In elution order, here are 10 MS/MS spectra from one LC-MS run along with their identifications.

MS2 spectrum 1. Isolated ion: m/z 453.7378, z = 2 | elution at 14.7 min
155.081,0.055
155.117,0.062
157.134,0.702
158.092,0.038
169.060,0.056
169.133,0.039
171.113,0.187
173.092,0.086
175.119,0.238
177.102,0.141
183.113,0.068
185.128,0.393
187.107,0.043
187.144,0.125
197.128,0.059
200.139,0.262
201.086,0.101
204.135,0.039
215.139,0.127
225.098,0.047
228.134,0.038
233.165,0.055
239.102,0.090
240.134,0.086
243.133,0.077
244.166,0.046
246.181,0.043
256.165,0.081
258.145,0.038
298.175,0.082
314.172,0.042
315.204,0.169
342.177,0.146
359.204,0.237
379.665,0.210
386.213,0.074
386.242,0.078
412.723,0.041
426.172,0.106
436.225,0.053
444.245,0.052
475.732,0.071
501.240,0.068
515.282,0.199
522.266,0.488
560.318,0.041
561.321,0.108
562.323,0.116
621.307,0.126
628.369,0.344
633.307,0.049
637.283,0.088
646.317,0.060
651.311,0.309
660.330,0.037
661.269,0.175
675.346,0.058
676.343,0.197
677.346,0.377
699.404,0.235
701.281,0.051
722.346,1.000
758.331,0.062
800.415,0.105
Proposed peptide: ALAEYPSR
Match confidence: near certain, 99%
Mods: none | Chemical formula: C40H63N11O13 | Cleavages seen: 5 of 7 | Precursor neutral mass: 905.461 Da | Order not shown by the fragments: A1-L2, P6-S7
Fragment annotation: 157.134 = a2, 158.092 = y1-NH3, 173.092 = internal AE-CO, 175.119 = y1, 185.128 = b2, 201.086 = internal AE, 256.165 = b3, 314.172 = internal LAE, 342.177 = y3-NH3, 359.204 = y3, 522.266 = y4, 651.311 = y5, 722.346 = y6

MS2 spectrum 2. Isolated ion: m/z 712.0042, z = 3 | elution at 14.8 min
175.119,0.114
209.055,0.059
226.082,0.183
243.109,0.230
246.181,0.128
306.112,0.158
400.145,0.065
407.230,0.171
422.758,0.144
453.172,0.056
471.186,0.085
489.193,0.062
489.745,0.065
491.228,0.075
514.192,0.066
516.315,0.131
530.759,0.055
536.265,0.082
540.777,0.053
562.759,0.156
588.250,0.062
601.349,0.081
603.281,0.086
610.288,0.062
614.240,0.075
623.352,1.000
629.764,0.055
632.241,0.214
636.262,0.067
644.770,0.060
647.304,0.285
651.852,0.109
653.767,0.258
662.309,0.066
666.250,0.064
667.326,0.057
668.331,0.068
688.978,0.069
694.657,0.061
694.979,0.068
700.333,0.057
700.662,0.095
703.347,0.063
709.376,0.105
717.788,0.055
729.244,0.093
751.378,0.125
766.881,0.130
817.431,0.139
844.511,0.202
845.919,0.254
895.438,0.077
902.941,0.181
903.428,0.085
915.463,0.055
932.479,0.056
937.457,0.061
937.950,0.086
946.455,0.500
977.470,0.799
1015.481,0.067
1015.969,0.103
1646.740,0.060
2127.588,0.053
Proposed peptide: NQSNGTDDTENSERQIVVK
Match confidence: very likely, 90%
Mods: none | Chemical formula: C84H140N28O37 | Cleavages seen: 7 of 18 | Precursor neutral mass: 2132.991 Da | Order not shown by the fragments: N1-Q2, G5-T6, T9-V17, V18-K19
Fragment annotation: 226.082 = b2-NH3, 243.109 = b2, 246.181 = y2, 651.852 = y11++, 709.376 = y12++, 766.881 = y13++, 845.919 = y15++, 902.941 = y16++, 937.457 = y17-H2O++, 937.950 = y17-NH3++, 946.455 = y17++

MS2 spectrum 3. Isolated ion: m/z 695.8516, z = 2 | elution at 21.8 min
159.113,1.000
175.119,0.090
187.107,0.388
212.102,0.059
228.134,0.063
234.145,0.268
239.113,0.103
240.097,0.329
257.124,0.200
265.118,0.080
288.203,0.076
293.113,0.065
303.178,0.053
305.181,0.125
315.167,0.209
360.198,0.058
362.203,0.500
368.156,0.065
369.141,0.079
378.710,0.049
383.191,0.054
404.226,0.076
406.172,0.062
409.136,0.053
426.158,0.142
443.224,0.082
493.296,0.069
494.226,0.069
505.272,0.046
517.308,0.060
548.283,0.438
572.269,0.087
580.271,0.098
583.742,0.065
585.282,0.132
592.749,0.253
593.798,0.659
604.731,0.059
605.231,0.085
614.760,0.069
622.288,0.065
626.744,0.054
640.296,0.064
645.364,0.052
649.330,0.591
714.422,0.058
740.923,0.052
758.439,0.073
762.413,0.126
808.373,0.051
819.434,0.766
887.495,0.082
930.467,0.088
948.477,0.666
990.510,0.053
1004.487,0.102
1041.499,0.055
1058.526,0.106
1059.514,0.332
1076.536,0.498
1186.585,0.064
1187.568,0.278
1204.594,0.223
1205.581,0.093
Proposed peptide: SVQQEGLTWGASK
Match confidence: near certain, 99%
Mods: none | Chemical formula: C60H95N17O21 | Cleavages seen: 10 of 12 | Precursor neutral mass: 1389.689 Da | Order not shown by the fragments: S1-V2, S12-K13
Fragment annotation: 159.113 = a2, 187.107 = b2, 228.134 = internal VQ, 234.145 = y2, 257.124 = internal QQ, 305.181 = y3, 315.167 = b3, 362.203 = y4, 443.224 = b4, 548.283 = y5, 572.269 = b5, 593.798 = y11-H2O++, 649.330 = y6, 762.413 = y7, 819.434 = y8, 930.467 = y9-H2O, 948.477 = y9, 1058.526 = y10-H2O, 1059.514 = y10-NH3, 1076.536 = y10, 1186.585 = y11-H2O, 1187.568 = y11-NH3, 1204.594 = y11

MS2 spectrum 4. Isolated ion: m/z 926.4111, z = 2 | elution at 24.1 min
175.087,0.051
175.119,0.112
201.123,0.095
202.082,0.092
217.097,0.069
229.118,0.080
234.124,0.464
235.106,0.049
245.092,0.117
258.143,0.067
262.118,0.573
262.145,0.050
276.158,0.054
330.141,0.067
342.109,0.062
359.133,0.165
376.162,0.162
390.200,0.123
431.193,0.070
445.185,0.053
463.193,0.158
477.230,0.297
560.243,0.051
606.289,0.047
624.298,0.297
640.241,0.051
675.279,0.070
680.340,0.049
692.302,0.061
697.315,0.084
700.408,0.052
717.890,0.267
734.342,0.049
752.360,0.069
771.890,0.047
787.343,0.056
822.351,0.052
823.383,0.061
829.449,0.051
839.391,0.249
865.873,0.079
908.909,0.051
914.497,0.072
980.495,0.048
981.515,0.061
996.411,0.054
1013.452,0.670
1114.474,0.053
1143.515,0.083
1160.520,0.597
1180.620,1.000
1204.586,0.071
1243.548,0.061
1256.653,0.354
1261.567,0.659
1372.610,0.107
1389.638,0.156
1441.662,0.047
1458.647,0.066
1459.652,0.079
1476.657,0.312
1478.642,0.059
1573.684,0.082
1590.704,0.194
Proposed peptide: NFNSQTFSSSQFSNEK
Match confidence: near certain, 99%
Mods: none | Chemical formula: C79H114N22O30 | Cleavages seen: 11 of 15 | Precursor neutral mass: 1850.808 Da | Order not shown by the fragments: N1-F2, F7-S9, E15-K16
Fragment annotation: 202.082 = internal NS, 217.097 = internal FS-H2O, 234.124 = a2, 235.106 = internal FS, 245.092 = b2-NH3, 258.143 = y2-H2O, 262.118 = b2, 276.158 = y2, 330.141 = internal NSQ, 359.133 = b3-NH3, 376.162 = b3, 390.200 = y3, 445.185 = b4-H2O, 463.193 = b4, 477.230 = y4, 606.289 = y5-H2O, 624.298 = y5, 675.279 = b6-NH3, 692.302 = b6, 734.342 = y6-H2O, 752.360 = y6, 787.343 = y14-NH3++, 822.351 = b7-NH3, 839.391 = y7, 996.411 = b9-NH3, 1160.520 = y10, 1243.548 = y11-H2O, 1261.567 = y11, 1372.610 = y12-NH3, 1389.638 = y12, 1458.647 = y13-H2O, 1459.652 = y13-H2O M+1, 1476.657 = y13, 1573.684 = y14-NH3, 1590.704 = y14

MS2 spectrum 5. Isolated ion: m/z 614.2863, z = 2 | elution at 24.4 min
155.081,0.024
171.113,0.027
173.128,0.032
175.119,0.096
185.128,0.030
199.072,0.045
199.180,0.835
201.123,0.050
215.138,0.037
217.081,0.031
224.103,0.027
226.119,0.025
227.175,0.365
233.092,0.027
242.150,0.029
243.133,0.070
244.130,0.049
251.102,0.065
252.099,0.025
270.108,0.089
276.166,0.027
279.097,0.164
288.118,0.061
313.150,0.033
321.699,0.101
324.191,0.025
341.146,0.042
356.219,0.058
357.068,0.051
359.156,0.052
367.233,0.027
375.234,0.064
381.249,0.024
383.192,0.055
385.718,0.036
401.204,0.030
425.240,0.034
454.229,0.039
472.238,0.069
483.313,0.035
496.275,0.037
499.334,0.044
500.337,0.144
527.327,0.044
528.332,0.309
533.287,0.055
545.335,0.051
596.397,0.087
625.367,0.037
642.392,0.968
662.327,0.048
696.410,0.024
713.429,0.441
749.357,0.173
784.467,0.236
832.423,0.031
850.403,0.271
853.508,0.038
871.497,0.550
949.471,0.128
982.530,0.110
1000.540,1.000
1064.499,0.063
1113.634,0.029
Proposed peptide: YDVTSEAWTR
Match confidence: very likely, 90%
Mods: none | Chemical formula: C54H78N14O19 | Cleavages seen: 8 of 9 | Precursor neutral mass: 1226.558 Da | Order not shown by the fragments: A7-W8
Fragment annotation: 175.119 = y1, 251.102 = a2, 276.166 = y2, 279.097 = b2, 533.287 = y4, 662.327 = y5, 749.357 = y6, 850.403 = y7, 949.471 = y8, 1064.499 = y9
Probable second peptide in the scan: LIESAAPGIISR (2+, m/z 613.86): 227.175 = b2, 356.219 = b3, 375.234 = y3, 642.392 = y6, 713.429 = y7, 784.467 = y8, 871.497 = y9, 1000.540 = y10

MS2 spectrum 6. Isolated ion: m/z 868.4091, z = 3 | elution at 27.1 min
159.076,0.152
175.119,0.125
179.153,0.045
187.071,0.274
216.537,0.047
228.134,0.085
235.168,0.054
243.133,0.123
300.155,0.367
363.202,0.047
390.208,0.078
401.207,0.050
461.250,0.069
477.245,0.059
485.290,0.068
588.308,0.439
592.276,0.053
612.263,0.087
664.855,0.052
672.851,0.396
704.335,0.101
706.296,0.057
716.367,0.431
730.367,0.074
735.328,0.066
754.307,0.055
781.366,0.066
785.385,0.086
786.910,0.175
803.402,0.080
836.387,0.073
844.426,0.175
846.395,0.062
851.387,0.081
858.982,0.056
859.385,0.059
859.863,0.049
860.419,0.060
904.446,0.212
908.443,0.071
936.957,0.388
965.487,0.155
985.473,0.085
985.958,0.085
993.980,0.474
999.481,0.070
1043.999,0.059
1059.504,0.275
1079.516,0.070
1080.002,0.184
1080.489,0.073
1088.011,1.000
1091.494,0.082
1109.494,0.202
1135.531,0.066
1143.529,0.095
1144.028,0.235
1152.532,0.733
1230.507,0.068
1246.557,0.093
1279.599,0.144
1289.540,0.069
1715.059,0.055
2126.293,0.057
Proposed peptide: DAIEGMNGQDLDGRNITVNEAQSR
Match confidence: near certain, 99%
Mods: none | Chemical formula: C103H171N35O42S | Cleavages seen: 17 of 23 | Precursor neutral mass: 2602.205 Da | Order not shown by the fragments: D1-A2, G13-I16, N19-E20, Q22-S23
Fragment annotation: 159.076 = a2, 175.119 = y1, 187.071 = b2, 228.134 = internal NI, 243.133 = internal IE, 300.155 = b3, 390.208 = y3, 461.250 = y4, 672.851 = y12++, 704.335 = y6, 730.367 = y13++, 785.385 = y7-H2O, 786.910 = y14++, 803.402 = y7, 844.426 = y15++, 904.446 = y8, 908.443 = y16++, 936.957 = y17++, 985.473 = y18-NH3++, 993.980 = y18++, 1059.504 = y19++, 1088.011 = y20++, 1143.529 = y21-H2O++, 1144.028 = y21-NH3++, 1152.532 = y21++

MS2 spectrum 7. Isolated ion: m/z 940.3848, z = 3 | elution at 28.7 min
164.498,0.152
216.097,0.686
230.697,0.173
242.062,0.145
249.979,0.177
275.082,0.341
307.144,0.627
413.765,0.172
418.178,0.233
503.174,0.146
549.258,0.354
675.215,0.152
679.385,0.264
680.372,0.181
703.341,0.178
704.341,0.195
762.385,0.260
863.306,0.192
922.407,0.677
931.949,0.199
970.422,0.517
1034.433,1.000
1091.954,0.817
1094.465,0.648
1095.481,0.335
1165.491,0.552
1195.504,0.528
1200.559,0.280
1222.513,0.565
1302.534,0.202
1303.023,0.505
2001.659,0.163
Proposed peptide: TNC[Carbamidomethyl]NFDGAGRGWC[Carbamidomethyl]QTGDC[Carbamidomethyl]GGVLEC[Carbamidomethyl]K
Match confidence: very likely, 90%
Mods: carbamidomethylation on C3, carbamidomethylation on C13, carbamidomethylation on C18 and carbamidomethylation on C24 | Chemical formula: C112H171N37O41S4 | Cleavages seen: 11 of 24 | Precursor neutral mass: 2818.133 Da | Order not shown by the fragments: T1-N2, G7-A8, G9-Q14, G16-D17, G19-E23, C24-K25
Fragment annotation: 216.097 = b2, 275.082 = internal NC[Carbamidomethyl], 307.144 = y2, 418.178 = y3-H2O, 762.385 = y7, 863.306 = b8-NH3, 922.407 = y8, 970.422 = y17++, 1034.433 = y19++, 1091.954 = y20++, 1094.465 = y10, 1165.491 = y21++, 1195.504 = y11, 1222.513 = y22++, 1302.534 = y23++

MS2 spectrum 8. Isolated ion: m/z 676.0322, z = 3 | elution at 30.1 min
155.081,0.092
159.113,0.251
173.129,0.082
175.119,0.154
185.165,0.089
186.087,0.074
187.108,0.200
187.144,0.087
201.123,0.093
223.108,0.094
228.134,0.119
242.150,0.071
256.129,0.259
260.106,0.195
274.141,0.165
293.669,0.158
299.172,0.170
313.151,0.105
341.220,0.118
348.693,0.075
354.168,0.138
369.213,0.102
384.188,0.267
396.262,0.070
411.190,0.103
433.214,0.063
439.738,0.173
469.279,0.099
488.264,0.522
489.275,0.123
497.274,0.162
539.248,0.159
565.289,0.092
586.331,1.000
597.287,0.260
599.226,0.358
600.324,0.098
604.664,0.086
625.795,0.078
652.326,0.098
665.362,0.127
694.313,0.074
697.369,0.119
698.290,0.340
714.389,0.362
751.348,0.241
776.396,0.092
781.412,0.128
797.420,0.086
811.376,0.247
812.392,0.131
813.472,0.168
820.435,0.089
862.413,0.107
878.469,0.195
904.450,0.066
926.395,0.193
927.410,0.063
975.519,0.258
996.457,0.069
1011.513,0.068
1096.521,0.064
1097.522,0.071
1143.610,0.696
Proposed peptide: SVSLPSQALPAPPPGHMAIR
Match confidence: very likely, 90%
Mods: none | Chemical formula: C90H148N26O25S | Cleavages seen: 8 of 19 | Precursor neutral mass: 2025.075 Da | Order not shown by the fragments: S1-V2, P5-L9, P10-A11, P14-I19
Fragment annotation: 159.113 = a2, 175.119 = y1, 187.108 = b2, 256.129 = b3-H2O, 274.141 = b3, 313.151 = internal PSQ, 369.213 = b4-H2O, 384.188 = internal PSQA, 439.738 = y8++, 488.264 = y9++, 497.274 = internal PSQAL, 781.412 = y7, 820.435 = y16++, 878.469 = y8, 975.519 = y9, 1143.610 = y11

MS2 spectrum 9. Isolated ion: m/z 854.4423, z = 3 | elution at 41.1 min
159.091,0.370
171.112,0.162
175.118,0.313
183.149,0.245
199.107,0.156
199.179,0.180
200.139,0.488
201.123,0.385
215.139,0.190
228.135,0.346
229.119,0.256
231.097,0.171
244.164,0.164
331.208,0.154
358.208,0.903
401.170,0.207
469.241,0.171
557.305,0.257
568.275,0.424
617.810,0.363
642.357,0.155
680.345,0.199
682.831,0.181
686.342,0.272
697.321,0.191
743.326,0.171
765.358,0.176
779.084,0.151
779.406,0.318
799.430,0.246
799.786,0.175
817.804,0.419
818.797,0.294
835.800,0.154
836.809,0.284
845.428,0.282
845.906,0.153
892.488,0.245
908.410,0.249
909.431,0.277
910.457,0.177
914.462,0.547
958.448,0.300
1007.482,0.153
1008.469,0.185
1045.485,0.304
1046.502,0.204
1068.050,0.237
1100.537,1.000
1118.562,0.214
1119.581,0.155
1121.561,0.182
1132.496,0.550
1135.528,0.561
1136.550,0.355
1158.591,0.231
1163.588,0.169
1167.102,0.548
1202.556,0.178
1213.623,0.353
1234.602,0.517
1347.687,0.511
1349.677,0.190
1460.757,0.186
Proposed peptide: VEPTSDVSNVLKEGDVIVSFDGVR
Match confidence: very likely, 90%
Mods: none | Chemical formula: C111H181N29O40 | Cleavages seen: 9 of 23 | Precursor neutral mass: 2560.305 Da | Order not shown by the fragments: V1-E2, S5-E13, G14-V16, S19-D21, G22-V23
Fragment annotation: 175.118 = y1, 201.123 = a2, 229.119 = b2, 331.208 = y3, 680.345 = y6, 779.406 = y7, 892.488 = y8, 1068.050 = y20++, 1118.562 = y21++, 1158.591 = y22-NH3++, 1163.588 = y11, 1167.102 = y22++
Probable second peptide in the scan: NIVATHTDGPEVLIWDIEAQPNK (3+, m/z 854.11): 228.135 = b2, 358.208 = y3, 557.305 = y5, 686.342 = y6, 799.430 = y7, 914.462 = y8, 1100.537 = y9, 1213.623 = y10, 1234.602 = b12, 1347.687 = b13

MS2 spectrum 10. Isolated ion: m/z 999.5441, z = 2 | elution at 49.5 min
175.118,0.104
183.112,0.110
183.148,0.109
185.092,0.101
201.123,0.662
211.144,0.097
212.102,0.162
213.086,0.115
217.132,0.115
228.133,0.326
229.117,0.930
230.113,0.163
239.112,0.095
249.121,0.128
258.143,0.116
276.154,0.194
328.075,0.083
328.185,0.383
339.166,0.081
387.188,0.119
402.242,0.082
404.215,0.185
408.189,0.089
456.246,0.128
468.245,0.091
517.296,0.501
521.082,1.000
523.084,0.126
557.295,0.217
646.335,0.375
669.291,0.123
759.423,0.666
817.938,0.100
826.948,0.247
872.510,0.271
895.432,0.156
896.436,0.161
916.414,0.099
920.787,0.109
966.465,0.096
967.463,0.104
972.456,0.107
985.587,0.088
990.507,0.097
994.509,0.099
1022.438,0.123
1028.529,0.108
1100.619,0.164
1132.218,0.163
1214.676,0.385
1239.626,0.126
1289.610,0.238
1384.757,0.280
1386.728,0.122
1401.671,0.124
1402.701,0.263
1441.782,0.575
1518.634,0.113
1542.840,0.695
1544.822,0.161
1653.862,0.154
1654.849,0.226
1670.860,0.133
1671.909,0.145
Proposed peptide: DLVQTGGLNDLILELQEK
Match confidence: near certain, 99%
Mods: none | Chemical formula: C87H148N22O31 | Cleavages seen: 14 of 17 | Precursor neutral mass: 1997.074 Da | Order not shown by the fragments: D1-L2, G7-L8, E17-K18
Fragment annotation: 201.123 = a2, 212.102 = internal QT-H2O, 228.133 = internal VQ, 229.117 = b2, 230.113 = internal QT, 258.143 = y2-H2O, 276.154 = y2, 328.185 = b3, 387.188 = y3-NH3, 404.215 = y3, 456.246 = b4, 517.296 = y4, 557.295 = b5, 646.335 = y5, 759.423 = y6, 826.948 = y15-H2O++, 872.510 = y7, 985.587 = y8, 1100.619 = y9, 1214.676 = y10, 1384.757 = y12, 1441.782 = y13, 1542.840 = y14, 1653.862 = y15-NH3

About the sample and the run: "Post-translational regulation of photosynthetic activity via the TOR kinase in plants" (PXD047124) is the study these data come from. Organism: Nicotiana benthamiana. The study asks how TOR kinase regulates the chloroplast ppGpp synthase RSH3. Proteomic runs in Nicotiana benthamiana leaves test proximity labelling of proteins by TurboID-LST8 against a TurboID-YFP control (with or without co-expressed RSH3-GFP, 30 min or 2 h biotin). They also map phosphosites on immunoprecipitated RSH3 N-terminal region-GFP after TOR inhibition with AZD-8055 or a mock control. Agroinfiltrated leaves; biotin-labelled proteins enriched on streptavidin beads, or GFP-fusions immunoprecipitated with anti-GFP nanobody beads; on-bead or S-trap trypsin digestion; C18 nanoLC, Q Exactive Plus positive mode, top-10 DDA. Recorded for this sample: material: leaf. Digested with trypsin. Tandem mass spectra were obtained by HCD.